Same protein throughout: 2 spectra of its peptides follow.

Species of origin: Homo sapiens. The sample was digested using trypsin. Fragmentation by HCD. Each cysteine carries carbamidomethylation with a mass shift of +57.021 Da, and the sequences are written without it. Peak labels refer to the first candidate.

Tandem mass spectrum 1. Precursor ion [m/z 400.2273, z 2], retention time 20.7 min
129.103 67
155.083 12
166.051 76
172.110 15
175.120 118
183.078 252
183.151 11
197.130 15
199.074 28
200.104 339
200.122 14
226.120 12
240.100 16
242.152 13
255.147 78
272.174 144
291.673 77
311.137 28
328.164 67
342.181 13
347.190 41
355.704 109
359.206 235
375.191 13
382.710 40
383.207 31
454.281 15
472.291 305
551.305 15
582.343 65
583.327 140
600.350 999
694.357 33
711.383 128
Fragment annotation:
- y5, 600.350
- b2, 200.104
- y4, 472.291
- b2-17, 183.078
- y3, 359.206
- y2, 272.174
- y5-17, 583.327
- y6-17, 711.383
- y1, 175.120
- y6-18^2, 355.704
- y2-17, 255.147
- y5-18^2, 291.673
- b3, 328.164
- y5-18, 582.343
- b3-17, 311.137
- a2, 172.110
- y4-18, 454.281
- int QL, 242.152
- y3-17, 342.181
Hits:
* AQQLSPR (confidence 99%)

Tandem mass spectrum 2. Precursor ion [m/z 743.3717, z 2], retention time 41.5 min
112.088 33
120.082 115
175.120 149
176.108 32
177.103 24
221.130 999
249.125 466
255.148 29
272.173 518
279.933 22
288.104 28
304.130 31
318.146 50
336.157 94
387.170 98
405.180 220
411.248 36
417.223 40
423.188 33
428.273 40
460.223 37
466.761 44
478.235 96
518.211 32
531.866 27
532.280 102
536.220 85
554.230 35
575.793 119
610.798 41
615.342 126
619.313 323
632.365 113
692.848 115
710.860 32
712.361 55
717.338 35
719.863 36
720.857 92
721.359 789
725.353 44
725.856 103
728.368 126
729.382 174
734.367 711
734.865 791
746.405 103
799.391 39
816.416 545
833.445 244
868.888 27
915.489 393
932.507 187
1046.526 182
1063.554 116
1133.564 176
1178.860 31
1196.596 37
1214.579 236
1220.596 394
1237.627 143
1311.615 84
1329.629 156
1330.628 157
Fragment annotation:
- a2, 221.130
- precursor-17^2, 734.865
- precursor-18^2, 734.367
- y7-17, 816.416
- y2, 272.173
- b2, 249.125
- y11-17, 1220.596
- y8-17, 915.489
- y11^2, 619.313
- y7, 833.445
- b11, 1214.579
- b4-18, 405.180
- y8, 932.507
- y9-17, 1046.526
- y10-17, 1133.564
- y6-17, 729.382
- y1, 175.120
- y11, 1237.627
- y5-17, 615.342
- y10^2, 575.793
- y9, 1063.554
- F immonium, 120.082
- y12^2, 692.848
- y5, 632.365
- y6, 746.405
- y9^2, 532.280
- b3, 336.157
- b5-18, 536.220
- b12, 1311.615
- b3-18, 318.146
- y8^2, 466.761
- y11-17^2, 610.798
- y3, 428.273
- y7^2, 417.223
- y3-17, 411.248
- b5, 554.230
- b4, 423.188
- R-17 immonium, 112.088
- y2-17, 255.148
Hits:
* TFSSMVSNGFRPR (confidence 99%)

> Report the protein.
Transferrin receptor protein 2 (TFR2, Q9UP52).

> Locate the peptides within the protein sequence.
AQQLSPR (11-17), TFSSMVSNGFRPR (456-468).

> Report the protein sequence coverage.
Out of 801 residues, 20; that is 2%.